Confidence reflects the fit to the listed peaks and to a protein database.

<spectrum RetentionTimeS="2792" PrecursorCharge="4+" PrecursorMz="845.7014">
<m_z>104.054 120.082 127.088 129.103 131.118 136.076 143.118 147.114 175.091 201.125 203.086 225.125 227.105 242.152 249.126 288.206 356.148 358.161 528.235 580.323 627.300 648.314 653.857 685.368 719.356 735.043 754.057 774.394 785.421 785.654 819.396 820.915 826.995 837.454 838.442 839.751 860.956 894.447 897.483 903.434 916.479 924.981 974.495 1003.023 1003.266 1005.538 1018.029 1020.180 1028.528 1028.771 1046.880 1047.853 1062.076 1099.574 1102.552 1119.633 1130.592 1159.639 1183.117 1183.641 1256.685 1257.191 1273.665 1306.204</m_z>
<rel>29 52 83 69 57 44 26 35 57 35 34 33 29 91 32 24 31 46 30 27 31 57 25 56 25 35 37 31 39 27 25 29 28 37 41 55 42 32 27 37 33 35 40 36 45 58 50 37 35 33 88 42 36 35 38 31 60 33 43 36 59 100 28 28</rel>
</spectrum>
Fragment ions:
mz,ion
288.21,y_2
685.37,y_6
1005.54,y_18^2
1062.08,y_19^2
1183.12,y_21^2
1256.69,y_22^2
1306.20,y_23^2
1046.88,y_28^3
785.42,y_28^4
242.15,b_2
225.13,b_2-17
356.15,internal PEE
358.16,internal LDE
528.24,internal PEETA
627.30,internal PEETAV
120.08,imm(F)
1257.19,y_22^2 13C
Top candidate: IQPEETAVFEILDEDGVVRDVVKLPGNEIR
Confidence in the match: fairly confident, 90%
Mods: none | Theoretical neutral mass: 3378.7671 Da | Mass error: +2.8 ppm | Share of listed intensity explained: 32% | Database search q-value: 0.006 | Protein: FAD-binding oxidoreductase (C3Y92_05360, A0A4P6HLB4) | Location: 287-316 | Neutral mass: 3378.776 Da | Order not fixed by the main ion series: I1-Q2, P3-A7, E10-I11, D13-L24, P25-E28, I29-R30

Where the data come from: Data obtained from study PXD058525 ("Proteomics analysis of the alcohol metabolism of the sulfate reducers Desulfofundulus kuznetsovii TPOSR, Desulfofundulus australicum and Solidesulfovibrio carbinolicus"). Protein digestion was performed with trypsin. Instrument = Orbitrap Exploris 480; fragmentation = HCD.